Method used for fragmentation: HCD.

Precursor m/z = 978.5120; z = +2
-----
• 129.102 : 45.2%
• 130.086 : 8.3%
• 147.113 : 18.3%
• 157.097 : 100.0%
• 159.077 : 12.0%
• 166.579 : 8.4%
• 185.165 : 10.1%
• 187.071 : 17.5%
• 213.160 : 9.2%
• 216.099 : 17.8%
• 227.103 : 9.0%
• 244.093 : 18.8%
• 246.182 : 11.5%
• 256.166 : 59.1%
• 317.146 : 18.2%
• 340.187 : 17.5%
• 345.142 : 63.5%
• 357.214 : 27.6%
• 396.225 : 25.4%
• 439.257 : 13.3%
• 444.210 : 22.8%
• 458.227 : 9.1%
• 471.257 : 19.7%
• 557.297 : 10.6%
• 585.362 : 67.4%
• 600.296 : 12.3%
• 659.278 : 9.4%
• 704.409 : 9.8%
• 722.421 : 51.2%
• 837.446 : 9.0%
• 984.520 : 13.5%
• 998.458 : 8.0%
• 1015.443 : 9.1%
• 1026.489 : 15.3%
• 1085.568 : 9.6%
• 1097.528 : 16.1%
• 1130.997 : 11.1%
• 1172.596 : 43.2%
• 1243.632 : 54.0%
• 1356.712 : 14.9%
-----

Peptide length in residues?
Its length is 18 residues.

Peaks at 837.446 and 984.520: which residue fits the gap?
Gap: 147.074 | Match: phenylalanine (F) | Residue mass: 147.068

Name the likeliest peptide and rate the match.
- (+43.01)-LVTGGEIASTFDHPELVK, 99%

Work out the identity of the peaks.
129.102 a1, 130.086 y1-NH3, 147.113 y1, 157.097 b1, 159.077 internal TG, 185.165 internal LV-CO, 187.071 internal GE, 213.160 internal LV, 216.099 internal TGG, 227.103 internal PE, 244.093 internal GGE, 246.182 y2, 256.166 b2, 340.187 internal PEL, 345.142 internal TGGE, 357.214 b3, 396.225 b4-H2O, 439.257 internal PELV, 471.257 b5, 585.362 y5, 600.296 b6, 704.409 y6-H2O, 722.421 y6, 837.446 y7, 984.520 y8, 1085.568 y9, 1172.596 y10, 1243.632 y11, 1356.712 y12

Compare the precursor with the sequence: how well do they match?
Calc. m/z 978.5073, error +4.8 ppm.